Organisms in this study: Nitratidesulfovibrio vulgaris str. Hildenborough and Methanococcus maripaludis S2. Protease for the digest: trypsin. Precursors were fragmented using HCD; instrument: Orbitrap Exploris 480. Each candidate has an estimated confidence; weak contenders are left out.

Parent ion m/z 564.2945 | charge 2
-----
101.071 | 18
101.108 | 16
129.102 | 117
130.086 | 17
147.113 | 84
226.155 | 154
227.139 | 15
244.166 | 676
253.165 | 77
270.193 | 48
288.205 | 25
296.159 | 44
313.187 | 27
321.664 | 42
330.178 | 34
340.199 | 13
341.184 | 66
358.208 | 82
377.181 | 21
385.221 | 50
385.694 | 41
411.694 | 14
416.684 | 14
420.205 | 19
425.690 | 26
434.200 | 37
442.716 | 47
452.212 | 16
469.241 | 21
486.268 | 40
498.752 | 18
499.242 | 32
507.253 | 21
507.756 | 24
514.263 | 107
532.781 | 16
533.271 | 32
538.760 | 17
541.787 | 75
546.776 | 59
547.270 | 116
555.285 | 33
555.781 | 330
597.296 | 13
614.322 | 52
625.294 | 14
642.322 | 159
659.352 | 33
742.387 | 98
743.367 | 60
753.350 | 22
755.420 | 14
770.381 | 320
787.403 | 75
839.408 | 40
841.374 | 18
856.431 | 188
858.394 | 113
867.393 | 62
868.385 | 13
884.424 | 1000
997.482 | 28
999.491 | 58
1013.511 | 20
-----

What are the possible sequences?
LRDEQQNPK, 0.99

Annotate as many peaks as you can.
| m/z | ion |
|---|---|
| 101.071 | Imm-Q |
| 101.108 | Imm-K |
| 129.102 | y1-H2O |
| 130.086 | y1-NH3 |
| 147.113 | y1 |
| 226.155 | y2-H2O |
| 227.139 | y2-NH3 |
| 244.166 | y2 |
| 253.165 | b2-NH3 |
| 270.193 | b2 |
| 321.664 | b5 2+ |
| 340.199 | y3-H2O |
| 341.184 | y3-NH3 |
| 358.208 | y3 |
| 377.181 | b6-NH3 2+ |
| 385.221 | b3 |
| 385.694 | b6 2+ |
| 434.200 | b7-NH3 2+ |
| 442.716 | b7 2+ |
| 469.241 | y4-NH3 |
| 486.268 | y4 |
| 498.752 | y8-H2O 2+ |
| 499.242 | y8-NH3 2+ |
| 507.756 | y8 2+ |
| 514.263 | b4 |
| 555.285 | prec-H2O 2+ |
| 555.781 | prec-NH3 2+ |
| 597.296 | y5-NH3 |
| 614.322 | y5 |
| 625.294 | b5-NH3 |
| 642.322 | b5 |
| 742.387 | a6 |
| 743.367 | y6 |
| 753.350 | b6-NH3 |
| 770.381 | b6 |
| 841.374 | y7-NH3 |
| 856.431 | a7 |
| 858.394 | y7 |
| 867.393 | b7-NH3 |
| 884.424 | b7 |

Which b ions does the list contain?
b2, b3, b4, b5, b6 and b7.